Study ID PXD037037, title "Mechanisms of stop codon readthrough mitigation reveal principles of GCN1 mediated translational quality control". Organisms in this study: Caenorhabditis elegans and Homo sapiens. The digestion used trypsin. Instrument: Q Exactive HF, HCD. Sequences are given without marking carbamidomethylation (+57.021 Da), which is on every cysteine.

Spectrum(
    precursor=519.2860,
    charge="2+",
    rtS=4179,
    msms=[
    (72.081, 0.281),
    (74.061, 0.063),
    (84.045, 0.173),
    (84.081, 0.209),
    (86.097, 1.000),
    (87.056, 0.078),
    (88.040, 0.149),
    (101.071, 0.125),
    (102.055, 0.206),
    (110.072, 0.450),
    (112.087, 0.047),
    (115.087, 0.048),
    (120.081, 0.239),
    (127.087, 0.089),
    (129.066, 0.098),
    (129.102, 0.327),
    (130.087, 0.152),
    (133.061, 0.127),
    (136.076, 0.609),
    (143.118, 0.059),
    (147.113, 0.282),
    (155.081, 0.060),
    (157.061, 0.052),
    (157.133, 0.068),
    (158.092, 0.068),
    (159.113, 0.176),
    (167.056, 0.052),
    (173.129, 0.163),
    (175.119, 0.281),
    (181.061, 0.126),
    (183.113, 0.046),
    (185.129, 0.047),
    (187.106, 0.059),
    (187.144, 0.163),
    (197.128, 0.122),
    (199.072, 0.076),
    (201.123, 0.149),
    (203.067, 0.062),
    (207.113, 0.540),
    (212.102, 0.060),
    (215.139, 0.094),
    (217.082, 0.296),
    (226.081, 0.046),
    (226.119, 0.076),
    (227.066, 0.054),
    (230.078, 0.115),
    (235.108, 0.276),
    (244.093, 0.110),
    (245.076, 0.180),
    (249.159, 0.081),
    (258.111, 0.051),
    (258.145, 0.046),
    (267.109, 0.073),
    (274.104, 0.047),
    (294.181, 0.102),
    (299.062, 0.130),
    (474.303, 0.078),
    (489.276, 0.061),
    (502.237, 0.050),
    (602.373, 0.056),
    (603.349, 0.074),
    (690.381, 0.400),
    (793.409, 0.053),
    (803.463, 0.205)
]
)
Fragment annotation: 175.119 is y1; 474.303 is y4; 603.349 is y5; 690.381 is y6; 803.463 is y7; 235.108 is b2; 158.092 is y1-NH3; 207.113 is a2; 72.081 is V immonium; 74.061 is T immonium; 84.045 is E-H2O immonium; 86.097 is L/I immonium; 102.055 is E immonium; 112.087 is R-NH3 immonium; 136.076 is Y immonium
Putative peptide: AYISEVVTR
Estimated probability: 98%
Modified residues: none; Elemental formula: C46H76N12O15; Theoretical neutral mass: 1036.5553 Da; Mass error: +2.1 ppm; Intensity explained: 43%; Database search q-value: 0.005; Protein match: K Homology domain-containing protein (fubl-3, Q9BLA0); Location: 116-124; Organism: Caenorhabditis elegans; Measured neutral mass: 1036.557 Da; Order taken from the database: A1-Y2, V6-T8